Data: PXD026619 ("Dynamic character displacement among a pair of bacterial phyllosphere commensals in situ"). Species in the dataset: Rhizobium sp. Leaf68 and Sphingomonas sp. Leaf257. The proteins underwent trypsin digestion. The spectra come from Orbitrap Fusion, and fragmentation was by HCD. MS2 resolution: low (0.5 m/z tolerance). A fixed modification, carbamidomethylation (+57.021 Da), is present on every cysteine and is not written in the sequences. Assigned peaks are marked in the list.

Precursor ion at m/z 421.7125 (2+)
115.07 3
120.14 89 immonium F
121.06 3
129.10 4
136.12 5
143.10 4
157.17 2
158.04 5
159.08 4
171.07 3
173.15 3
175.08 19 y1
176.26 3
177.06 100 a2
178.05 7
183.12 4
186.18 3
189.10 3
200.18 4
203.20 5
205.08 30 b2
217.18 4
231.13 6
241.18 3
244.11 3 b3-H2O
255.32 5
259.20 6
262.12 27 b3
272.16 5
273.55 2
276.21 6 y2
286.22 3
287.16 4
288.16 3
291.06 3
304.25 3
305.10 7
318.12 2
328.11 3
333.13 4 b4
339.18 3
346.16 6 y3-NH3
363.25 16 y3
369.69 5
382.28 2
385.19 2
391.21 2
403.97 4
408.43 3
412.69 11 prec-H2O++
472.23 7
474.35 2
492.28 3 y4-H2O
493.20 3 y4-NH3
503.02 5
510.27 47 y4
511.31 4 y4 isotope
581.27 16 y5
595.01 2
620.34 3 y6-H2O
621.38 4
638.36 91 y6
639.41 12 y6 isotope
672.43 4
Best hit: GFGAFSTR
Assignment confidence: confident, 99%
Calculated monoisotopic mass: 841.4083 Da; Mass error: +2.6 ppm; Matched intensity: 74%; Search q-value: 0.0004; Residues whose order the peaks leave open: G1-F2